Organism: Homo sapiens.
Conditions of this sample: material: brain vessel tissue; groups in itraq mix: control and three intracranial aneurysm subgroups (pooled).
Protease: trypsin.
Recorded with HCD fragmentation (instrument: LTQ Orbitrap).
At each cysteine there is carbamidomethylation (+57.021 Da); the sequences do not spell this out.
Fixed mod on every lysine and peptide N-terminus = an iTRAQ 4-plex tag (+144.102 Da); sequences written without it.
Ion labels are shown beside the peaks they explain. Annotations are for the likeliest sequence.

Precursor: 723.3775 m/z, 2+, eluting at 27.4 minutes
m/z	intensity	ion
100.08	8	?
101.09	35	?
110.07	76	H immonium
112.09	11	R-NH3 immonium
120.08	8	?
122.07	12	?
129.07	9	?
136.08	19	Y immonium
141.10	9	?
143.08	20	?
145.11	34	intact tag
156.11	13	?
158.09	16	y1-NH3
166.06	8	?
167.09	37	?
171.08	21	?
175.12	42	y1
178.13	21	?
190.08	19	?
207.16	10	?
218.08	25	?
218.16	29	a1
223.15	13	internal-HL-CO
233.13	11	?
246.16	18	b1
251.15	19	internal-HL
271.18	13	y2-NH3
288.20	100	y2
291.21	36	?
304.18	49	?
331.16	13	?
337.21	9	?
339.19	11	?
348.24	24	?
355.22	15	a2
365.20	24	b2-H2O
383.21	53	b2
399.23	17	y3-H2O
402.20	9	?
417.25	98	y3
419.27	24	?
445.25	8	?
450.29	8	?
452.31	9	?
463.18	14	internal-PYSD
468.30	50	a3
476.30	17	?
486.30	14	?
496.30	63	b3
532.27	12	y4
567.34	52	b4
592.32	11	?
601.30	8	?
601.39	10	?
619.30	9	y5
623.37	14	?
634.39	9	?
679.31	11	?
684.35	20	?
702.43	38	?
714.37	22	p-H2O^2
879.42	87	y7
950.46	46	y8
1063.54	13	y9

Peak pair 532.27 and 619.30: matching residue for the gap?
The peaks are 87.03 apart, matching serine (S) with residue mass 87.03.

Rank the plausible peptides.
THLAPYSDELR
Confidence in the match: near certain, 99%

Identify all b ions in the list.
b1, b2, b3 and b4.

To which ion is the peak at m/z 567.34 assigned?
m/z 567.34: b4, the first 4 residues (THLA), charge 1+.

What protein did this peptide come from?
Apolipoprotein A-I (APOA1, P02647), residues 185 to 195.

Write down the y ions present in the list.
y1, y2, y3, y4, y5, y7, y8 and y9.